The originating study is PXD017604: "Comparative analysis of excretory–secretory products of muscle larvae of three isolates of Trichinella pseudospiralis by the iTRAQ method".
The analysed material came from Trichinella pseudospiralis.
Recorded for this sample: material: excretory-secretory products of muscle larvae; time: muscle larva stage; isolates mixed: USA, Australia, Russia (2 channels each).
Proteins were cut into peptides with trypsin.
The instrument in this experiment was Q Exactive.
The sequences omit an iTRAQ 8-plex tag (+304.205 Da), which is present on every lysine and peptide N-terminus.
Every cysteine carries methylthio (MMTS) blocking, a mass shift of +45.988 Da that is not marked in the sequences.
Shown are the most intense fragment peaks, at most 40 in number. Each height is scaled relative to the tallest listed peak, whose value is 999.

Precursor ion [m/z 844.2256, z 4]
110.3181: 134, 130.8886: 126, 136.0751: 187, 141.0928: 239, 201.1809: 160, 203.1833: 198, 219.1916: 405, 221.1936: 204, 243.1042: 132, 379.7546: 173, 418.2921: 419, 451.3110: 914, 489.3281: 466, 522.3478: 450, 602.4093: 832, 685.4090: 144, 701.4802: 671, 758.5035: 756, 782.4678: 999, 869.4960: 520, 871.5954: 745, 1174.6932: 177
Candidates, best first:
* LALVGISSENQQAASVASFTLLSPYAK (90%)
Formula: C138[13C]14H249N37[15N]2O46 | Monoisotopic mass: 3372.8754 Da | Error: -0.6 ppm | Intensity explained: 82% | Backbone bonds with an ion: 12 of 26 | Precursor neutral mass: 3372.873 Da
Matched peaks: y(4) = 782.4678, y(1) = 451.3110, b(3) = 602.4093, b(5) = 758.5035, b(6) = 871.5954, b(4) = 701.4802, y(5) = 869.4960, b(2) = 489.3281, y(2) = 522.3478, b(1) = 418.2921, imm(Y) = 136.0751, b(9) = 1174.6932, y(3) = 685.4090, internal NQ = 243.1042